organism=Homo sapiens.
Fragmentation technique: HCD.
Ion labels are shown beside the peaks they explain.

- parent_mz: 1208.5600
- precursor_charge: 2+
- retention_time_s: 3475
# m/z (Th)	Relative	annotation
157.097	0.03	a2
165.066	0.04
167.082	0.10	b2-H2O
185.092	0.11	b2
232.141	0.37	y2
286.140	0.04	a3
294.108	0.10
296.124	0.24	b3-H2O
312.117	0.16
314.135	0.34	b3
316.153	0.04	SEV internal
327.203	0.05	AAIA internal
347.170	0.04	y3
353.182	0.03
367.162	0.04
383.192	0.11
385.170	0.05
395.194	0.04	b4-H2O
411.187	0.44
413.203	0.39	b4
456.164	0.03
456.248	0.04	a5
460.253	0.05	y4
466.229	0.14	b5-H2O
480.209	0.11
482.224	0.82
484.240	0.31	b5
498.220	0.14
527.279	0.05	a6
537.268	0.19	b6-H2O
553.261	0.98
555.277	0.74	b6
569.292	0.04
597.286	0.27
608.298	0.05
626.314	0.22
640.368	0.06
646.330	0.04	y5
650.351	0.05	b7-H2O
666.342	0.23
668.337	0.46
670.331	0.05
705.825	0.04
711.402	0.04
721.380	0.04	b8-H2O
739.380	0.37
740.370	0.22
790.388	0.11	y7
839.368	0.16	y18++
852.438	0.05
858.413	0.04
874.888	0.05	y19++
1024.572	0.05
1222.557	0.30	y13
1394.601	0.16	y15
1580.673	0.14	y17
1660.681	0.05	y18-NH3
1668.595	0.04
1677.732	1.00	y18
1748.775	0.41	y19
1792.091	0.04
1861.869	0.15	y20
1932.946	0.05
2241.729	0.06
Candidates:
1. PSEVAAIAPGEGDGGGGGFGSWLDGR (confidence 99%)
Modifications: none
Chemical formula: C104H154N30O37
Monoisotopic mass: 2415.1091 Da
Mass error: -1.5 ppm
Matched intensity: 52%
Cleavages seen: 15 of 25
Protein match: Coiled-coil domain-containing protein 43 (CCDC43, Q96MW1)
Position in protein: 4-29